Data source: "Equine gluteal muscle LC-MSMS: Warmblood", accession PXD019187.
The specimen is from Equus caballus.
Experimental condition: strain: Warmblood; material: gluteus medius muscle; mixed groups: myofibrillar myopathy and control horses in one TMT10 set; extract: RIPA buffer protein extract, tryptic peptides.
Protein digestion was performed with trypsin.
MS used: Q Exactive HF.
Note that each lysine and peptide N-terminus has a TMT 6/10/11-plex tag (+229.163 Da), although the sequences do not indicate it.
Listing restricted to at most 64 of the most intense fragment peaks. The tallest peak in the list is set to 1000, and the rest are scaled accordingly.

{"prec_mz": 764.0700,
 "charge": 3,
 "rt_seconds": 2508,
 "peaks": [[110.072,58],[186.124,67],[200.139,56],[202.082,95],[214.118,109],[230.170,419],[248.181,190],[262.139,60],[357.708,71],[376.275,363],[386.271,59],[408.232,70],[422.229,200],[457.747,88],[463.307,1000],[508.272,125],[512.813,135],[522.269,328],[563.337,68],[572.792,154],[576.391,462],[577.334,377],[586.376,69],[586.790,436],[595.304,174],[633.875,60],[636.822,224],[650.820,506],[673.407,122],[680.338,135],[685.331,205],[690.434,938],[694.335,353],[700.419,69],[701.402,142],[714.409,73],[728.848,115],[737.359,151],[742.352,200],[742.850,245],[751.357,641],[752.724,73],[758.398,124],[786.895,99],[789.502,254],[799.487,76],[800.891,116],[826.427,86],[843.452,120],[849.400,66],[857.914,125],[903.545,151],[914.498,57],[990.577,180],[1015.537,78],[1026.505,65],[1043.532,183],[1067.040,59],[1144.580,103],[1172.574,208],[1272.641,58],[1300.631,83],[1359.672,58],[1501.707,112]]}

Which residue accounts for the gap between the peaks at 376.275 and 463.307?
The match is serine (S): gap 87.032, residue mass 87.032.

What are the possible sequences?
RQAEEAEEQSNVNLSK 99%

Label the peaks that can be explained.
186.124 [internal NV-CO], 202.082 [internal SN], 214.118 [internal NV], 230.170 [tag ion], 357.708 [b4²⁺], 376.275 [y1], 386.271 [b1], 422.229 [b5²⁺], 457.747 [b6²⁺], 463.307 [y2], 522.269 [b7²⁺], 576.391 [y3], 586.790 [b8²⁺], 650.820 [b9²⁺], 673.407 [y4-NH3], 685.331 [b10-H2O²⁺], 690.434 [y4], 694.335 [b10²⁺], 714.409 [b4], 742.352 [b11-H2O²⁺], 742.850 [b11-NH3²⁺], 751.357 [b11²⁺], 758.398 [parent-NH3³⁺], 789.502 [y5], 800.891 [b12²⁺], 826.427 [b5-NH3], 843.452 [b5], 849.400 [b13-NH3²⁺], 857.914 [b13²⁺], 903.545 [y6], 990.577 [y7], 1015.537 [a7], 1026.505 [b7-NH3], 1043.532 [b7], 1144.580 [a8], 1172.574 [b8], 1272.641 [a9], 1300.631 [b9], 1501.707 [b11]

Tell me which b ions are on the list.
b1, b4, b5, b6, b7, b8, b9, b10, b11, b12 and b13.